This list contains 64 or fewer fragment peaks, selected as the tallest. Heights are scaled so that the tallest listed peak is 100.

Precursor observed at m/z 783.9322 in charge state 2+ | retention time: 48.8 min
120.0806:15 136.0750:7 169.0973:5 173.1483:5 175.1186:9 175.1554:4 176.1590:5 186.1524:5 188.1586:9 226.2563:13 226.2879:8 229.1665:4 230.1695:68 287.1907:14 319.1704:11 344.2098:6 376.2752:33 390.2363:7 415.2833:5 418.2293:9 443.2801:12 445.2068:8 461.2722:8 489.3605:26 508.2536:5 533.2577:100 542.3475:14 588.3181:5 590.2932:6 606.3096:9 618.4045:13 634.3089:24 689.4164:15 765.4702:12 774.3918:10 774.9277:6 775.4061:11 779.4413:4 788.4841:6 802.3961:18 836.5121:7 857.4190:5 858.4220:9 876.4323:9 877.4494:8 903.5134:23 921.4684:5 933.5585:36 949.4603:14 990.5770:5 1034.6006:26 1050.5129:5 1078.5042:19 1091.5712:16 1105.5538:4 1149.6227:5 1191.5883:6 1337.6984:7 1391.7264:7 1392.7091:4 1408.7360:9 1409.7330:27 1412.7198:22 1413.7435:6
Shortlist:
1. (tmt)-GMDTPAFELK(tmt) (99%)
Calculated monoisotopic mass: 1565.8529 Da | Matched intensity: 59% | Bonds covered: 9 of 9 | From protein: Histidine--tRNA ligase, mitochondrial (HARS2, P49590) | Species: Homo sapiens | Residues the ladder does not order: none
Fragment annotation:
  120.08 imm(F)
  169.10 internal-PA
  230.17 intact tag
  287.19 b1
  376.28 y1
  390.24 a2
  418.23 b2
  445.21 internal-PAFE
  489.36 y2
  533.26 b3
  606.31 a4
  618.40 y3
  634.31 b4
  765.47 y4
  774.93 prec-H2O^2
  802.40 b6
  836.51 y5
  921.47 a7
  933.56 y6
  949.46 b7
  1034.60 y7
  1050.51 a8
  1078.50 b8
  1149.62 y8
  1191.59 b9

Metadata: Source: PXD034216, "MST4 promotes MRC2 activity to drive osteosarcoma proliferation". The sample analysed here came from Homo sapiens. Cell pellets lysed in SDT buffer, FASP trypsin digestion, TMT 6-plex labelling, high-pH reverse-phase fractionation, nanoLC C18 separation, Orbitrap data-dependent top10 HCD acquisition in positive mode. The sample: strain: SaOS-2; material: osteosarcoma cells; tmt mix: MST4 overexpression and empty vector control, three replicates each. Proteins were digested with trypsin. The fragmentation method was HCD, and the measurements were made on Orbitrap Fusion.